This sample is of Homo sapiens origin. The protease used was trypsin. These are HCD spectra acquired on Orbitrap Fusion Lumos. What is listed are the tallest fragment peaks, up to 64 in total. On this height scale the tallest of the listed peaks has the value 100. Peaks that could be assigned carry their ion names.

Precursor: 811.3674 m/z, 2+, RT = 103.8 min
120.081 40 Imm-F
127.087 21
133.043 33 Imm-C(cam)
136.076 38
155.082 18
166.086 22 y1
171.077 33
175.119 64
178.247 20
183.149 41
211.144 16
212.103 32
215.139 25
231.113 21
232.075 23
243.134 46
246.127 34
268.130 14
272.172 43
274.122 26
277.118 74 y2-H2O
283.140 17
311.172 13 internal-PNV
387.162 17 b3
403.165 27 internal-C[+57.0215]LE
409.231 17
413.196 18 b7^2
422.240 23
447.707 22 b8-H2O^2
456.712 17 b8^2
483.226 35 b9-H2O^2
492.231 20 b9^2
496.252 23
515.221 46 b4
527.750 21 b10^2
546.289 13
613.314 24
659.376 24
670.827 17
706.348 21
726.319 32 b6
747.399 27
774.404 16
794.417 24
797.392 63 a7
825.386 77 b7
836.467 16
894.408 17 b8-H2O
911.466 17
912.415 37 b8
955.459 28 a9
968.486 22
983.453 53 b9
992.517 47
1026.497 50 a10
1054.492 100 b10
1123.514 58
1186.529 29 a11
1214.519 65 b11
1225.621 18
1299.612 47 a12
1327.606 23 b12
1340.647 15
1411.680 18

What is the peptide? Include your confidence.
DRDQPNVSAAC[+57.0215]LEF
Confidence in the match: high
Close rivals: none found